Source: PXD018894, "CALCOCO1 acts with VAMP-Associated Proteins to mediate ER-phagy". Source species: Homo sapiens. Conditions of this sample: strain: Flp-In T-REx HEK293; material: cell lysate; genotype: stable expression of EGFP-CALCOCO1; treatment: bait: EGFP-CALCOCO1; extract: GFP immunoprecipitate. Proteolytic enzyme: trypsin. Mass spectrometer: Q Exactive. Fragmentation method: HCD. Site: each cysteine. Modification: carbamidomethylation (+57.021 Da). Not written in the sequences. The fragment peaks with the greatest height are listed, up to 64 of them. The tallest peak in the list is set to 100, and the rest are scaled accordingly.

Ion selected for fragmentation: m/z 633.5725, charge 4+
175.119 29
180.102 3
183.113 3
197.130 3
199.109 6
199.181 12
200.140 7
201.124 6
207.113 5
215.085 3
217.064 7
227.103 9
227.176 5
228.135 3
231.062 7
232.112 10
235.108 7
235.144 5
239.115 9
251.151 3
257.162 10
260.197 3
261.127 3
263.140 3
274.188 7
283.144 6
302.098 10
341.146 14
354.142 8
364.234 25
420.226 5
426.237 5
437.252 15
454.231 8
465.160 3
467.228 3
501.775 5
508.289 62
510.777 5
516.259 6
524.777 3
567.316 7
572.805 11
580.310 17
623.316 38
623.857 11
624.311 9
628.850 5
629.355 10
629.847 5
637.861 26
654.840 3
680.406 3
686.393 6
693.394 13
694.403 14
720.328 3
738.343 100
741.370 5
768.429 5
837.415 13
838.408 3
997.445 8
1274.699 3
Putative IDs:
1. IIHTDIKPENILM(ox)CVDDAYVR (prob. 99%)
Modified residues: oxidation on M13 | Molecular formula: C110H179N29O35S2 | Error: +1.9 ppm | Share of listed intensity explained: 80% | Backbone bonds with an ion: 14 of 20 | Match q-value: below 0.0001 | From protein: SRSF protein kinase 2 (SRPK2, P78362) | Residues: 210-230
Fragment ions:
* 175.12 = y(1)
* 199.11 = PE-CO internal
* 199.18 = a(2)
* 200.14 = NI-CO internal
* 207.11 = AY-CO internal
* 227.10 = PE internal
* 227.18 = b(2)
* 228.14 = NI internal
* 231.06 = DD internal
* 235.11 = AY internal
* 235.14 = YV-CO internal
* 239.12 = HT internal
* 251.15 = IH internal
* 257.16 = y(2)-NH3
* 261.13 = LM(ox) internal
* 263.14 = YV internal
* 274.19 = y(2)
* 302.10 = DDA internal
* 341.15 = PEN internal
* 354.14 = HTD internal
* 364.23 = b(3)
* 420.23 = y(3)-NH3
* 437.25 = y(3)
* 454.23 = PENI internal
* 465.16 = DDAY internal
* 467.23 = IHTD internal
* 508.29 = y(4)
* 567.32 = PENIL internal
* 572.81 = b(10)-NH3++
* 580.31 = b(5)
* 623.32 = y(5)
* 628.85 = b(11)-H2O++
* 637.86 = b(11)++
* 693.39 = b(6)
* 694.40 = b(12)++
* 720.33 = y(6)-H2O
* 738.34 = y(6)
* 837.42 = y(7)
* 997.45 = y(8)